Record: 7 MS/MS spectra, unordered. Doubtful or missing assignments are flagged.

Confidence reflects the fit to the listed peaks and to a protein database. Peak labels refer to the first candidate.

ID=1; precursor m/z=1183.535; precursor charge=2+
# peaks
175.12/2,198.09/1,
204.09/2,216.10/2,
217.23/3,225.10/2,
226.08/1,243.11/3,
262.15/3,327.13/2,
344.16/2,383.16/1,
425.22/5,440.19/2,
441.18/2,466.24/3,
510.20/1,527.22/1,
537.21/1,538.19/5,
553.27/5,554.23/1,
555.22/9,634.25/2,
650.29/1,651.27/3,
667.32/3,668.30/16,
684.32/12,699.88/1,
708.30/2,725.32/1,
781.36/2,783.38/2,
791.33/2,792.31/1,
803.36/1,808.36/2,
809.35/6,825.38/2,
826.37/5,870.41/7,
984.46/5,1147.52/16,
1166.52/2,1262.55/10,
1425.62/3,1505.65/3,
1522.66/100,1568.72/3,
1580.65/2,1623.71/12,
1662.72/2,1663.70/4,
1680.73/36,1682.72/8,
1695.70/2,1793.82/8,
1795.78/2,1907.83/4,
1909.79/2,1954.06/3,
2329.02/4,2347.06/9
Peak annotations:
- 175.12: y1 +R
- 262.15: y2 +S
- 425.22: y3 +Y
- 553.27: y4 +Q
- 684.32: y5 +M
- 783.38: y6 +V
- 870.41: y7 +S
- 984.46: y8 +N
- 1147.52: y9 +Y
- 1262.55: y10 +D
- 1425.62: y11 +Y
- 1522.66: y12 +P
- 1623.71: y13 +T
- 1680.73: y14 +G
- 1793.82: y15 +L
- 243.11: b2 +QN
- 344.16: b3 +T
- 1505.65: y12-17
- 803.36: y13-18^2
- 1662.72: y14-18
- 225.10: b2-18
- 226.08: b2-17
- 327.13: b3-17
- 440.19: b4-18
- 441.18: b4-17
- 554.23: b5-18
- 555.22: b5-17
- 667.32: b6-18
- 668.30: b6-17
- 725.32: b7-17
- 825.38: b8-18
- 826.37: b8-17
- 1795.78: b16-17
- 198.09: internal NT-18
- 216.10: internal NT
Best candidate: QNTNNLGTPYDYNSVMQYSR as its M+1 isotope
Probability: 99%
Also possible: none
Elemental formula: C100H149N29O36S

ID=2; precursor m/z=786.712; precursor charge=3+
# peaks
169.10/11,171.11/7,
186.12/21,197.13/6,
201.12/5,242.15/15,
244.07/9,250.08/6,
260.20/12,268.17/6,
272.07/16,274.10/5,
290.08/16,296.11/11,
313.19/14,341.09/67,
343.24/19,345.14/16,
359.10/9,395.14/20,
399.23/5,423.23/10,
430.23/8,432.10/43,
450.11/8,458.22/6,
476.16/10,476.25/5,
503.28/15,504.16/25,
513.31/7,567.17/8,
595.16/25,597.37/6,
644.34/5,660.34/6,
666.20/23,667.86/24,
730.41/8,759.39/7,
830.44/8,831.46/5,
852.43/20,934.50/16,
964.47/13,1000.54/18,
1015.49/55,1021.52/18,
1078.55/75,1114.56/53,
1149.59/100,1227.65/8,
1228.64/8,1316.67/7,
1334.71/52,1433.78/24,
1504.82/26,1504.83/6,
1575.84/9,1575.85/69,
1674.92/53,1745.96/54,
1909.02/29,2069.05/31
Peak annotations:
- 260.20: y2 +LK
- 503.28: y4 +NE
- 730.41: y6 +NI
- 934.50: y8 +GF
- 1078.55: y10 +GS
- 1149.59: y11 +A
- 1334.71: y12 +K(cam)
- 667.86: y12^2
- 1433.78: y13 +V
- 1504.82: y14 +A
- 1575.85: y15 +A
- 1674.92: y16 +V
- 1745.96: y17 +A
- 1909.02: y18 +Y
- 2069.05: y19 +C(cam)
- 290.08: b2 +EC(cam)
- 450.11: b3 +C(cam)
- 272.07: b2-18
- 432.10: b3-18
- 595.16: b4-18
- 666.20: b5-18
- 171.11: internal AV
- 242.15: internal AVA
- 313.19: internal AVAA
- 395.14: internal C(cam)YA
Best candidate: EC(cam)C(cam)YAVAAVK(cam)AGSGFNINELK
Probability: 90%
Also possible: none
Elemental formula: C101H160N28O33S2

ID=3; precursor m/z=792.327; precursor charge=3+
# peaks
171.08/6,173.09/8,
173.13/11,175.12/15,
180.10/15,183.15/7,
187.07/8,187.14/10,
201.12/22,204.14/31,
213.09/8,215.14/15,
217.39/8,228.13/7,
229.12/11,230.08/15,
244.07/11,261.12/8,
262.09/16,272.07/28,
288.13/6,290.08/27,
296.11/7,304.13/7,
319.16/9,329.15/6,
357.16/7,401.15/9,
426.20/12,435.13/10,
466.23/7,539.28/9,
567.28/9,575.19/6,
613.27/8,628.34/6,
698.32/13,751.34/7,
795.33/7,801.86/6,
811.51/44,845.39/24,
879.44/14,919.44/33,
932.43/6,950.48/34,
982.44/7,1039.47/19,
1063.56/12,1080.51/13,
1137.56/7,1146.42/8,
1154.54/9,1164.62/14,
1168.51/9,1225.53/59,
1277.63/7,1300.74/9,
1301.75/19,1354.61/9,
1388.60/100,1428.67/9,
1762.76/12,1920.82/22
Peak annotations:
- 204.14: y2 +GK
- 319.16: y3 +D
- 466.23: y4 +F
- 567.28: y5 +T
- 698.32: y6 +M
- 845.39: y7 +F
- 982.44: y8 +H
- 1039.47: y9 +G
- 1168.51: y10 +E
- 1225.53: y11 +G
- 613.27: y11^2
- 1388.60: y12 +Y
- 751.34: y13^2 +I
- 801.86: y14^2 +T
- 1762.76: y15 +C(cam)
- 1920.82: y17 +GT
- 290.08: b2 +EC(cam)
- 272.07: b2-18
- 435.13: b3-18
- 262.09: a2
- 187.07: internal GE
- 187.14: internal TI-28
- 215.14: internal TI
Best candidate: EC(cam)YGTC(cam)TIYGEGHFMTFDGK as its M+2 isotope
Probability: 99%
Also possible: none
Elemental formula: C103H145N25O34S3

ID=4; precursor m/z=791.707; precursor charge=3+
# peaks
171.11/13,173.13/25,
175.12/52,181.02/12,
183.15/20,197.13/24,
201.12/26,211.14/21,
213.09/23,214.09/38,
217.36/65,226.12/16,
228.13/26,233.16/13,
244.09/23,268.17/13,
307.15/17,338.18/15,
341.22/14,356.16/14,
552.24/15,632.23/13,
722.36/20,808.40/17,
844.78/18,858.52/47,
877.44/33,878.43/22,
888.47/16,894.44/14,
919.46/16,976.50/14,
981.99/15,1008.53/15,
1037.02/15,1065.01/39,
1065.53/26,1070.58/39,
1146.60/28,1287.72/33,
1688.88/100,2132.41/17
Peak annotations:
- 307.15: y2 +C(cam)K
- 877.44: y8
- 976.50: y9 +V
- 1146.60: y11 +GL
- 1065.01: y19^2
- 244.09: b2 +QD
Best candidate: QDPEC(cam)C(cam)SVLHGLVAAVESLC(cam)K as its M+1 isotope
Probability: 80%
Also possible: none

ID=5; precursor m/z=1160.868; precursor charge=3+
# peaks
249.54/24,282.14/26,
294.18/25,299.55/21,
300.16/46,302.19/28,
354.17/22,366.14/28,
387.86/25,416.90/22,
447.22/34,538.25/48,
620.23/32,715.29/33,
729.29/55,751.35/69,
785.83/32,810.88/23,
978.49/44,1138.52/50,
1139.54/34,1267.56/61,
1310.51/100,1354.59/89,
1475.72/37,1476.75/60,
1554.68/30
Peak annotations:
- 294.18: y2 +FK
- 538.25: y4 +ED
- 751.35: y6 +NV
- 978.49: y9 +GGL
- 1138.52: y10 +C(cam)
- 1267.56: y11 +E
- 1354.59: y12 +S
- 1554.68: y14 +SL
- 1310.51: b12
Best candidate: NTGQQSC(cam)YGDQAFILLESLSEC(cam)GGLNVEDFK as its M+1 isotope
Probability: 90%
Also possible: none
Elemental formula: C148H227N39O54S2

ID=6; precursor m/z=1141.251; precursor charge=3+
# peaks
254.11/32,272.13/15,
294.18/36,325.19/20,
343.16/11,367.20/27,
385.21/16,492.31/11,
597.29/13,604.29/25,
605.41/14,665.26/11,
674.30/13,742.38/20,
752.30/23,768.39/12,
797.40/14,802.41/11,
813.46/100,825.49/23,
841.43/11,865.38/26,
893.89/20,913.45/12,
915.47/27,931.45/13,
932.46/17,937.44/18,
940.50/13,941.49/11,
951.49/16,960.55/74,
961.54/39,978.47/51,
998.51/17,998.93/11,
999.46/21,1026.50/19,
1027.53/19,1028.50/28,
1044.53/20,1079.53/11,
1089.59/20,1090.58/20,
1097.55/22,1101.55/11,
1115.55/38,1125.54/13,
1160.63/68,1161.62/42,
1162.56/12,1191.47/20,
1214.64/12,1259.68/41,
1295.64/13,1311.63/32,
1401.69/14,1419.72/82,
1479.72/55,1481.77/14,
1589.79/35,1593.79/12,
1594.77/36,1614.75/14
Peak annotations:
- 294.18: y2 +FK
- 492.31: y4 +VV
- 605.41: y5 +I
- 960.55: y8 +PEE
- 1089.59: y9 +E
- 1160.63: y10 +A
- 1259.68: y11 +V
- 1419.72: y12 +C(cam)
- 1589.79: y14 +GI
- 931.45: b8
- 1044.53: b9 +L
- 1115.55: b10 +A
- 1214.64: b11 +V
- 1401.69: y12-18
- 913.45: b8-18
- 1027.53: b9-17
- 1097.55: b10-18
- 932.46: b8 isotope
Best candidate: DSITTWQVLAVSMSPTLGIC(cam)VAEPEEIVVFK as its M+2 isotope
Probability: 90%
Also possible: none
Elemental formula: C154H247N35O48S2

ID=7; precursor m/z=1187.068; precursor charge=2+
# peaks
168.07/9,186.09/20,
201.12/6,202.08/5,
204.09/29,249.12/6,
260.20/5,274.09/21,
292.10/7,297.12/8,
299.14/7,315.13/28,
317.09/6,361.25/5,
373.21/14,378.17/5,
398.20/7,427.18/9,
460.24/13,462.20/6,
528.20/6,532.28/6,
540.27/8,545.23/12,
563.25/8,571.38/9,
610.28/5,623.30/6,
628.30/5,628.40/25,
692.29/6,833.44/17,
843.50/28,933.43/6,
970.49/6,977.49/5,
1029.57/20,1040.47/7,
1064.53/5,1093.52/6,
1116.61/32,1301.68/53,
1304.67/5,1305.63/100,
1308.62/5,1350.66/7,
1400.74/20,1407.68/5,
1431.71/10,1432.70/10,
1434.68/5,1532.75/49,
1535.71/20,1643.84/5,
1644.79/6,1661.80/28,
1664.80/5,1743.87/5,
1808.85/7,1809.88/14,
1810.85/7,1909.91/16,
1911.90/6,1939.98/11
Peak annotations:
- 260.20: y2 +LK
- 361.25: y3 +T
- 571.38: y5 +PL
- 628.40: y6 +G
- 843.50: y8 +SQ
- 1029.57: y9 +W
- 1116.61: y10 +S
- 1431.71: y13 +EDA
- 1532.75: y14 +T
- 1661.80: y15 +E
- 1808.85: y16 +F
- 1909.91: y17 +T
- 1093.52: y19^2 +EF
- 186.09: b2 +NA
- 315.13: b3 +E
- 462.20: b4 +F
- 563.25: b5 +T
- 1644.79: y15-17
- 297.12: b3-18
- 545.23: b5-18
- 692.29: b6-18
Best candidate: NAEFTFETEDASWSQGPLTLK as its M+2 isotope
Probability: 99%
Also possible: none
Elemental formula: C106H155N25O37

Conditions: Origin (species): Danio rerio. Digested with trypsin. Spectrometer: Q Exactive HF. Processing: isotope clusters collapsed and converted to charge 1; other peaks left as measured.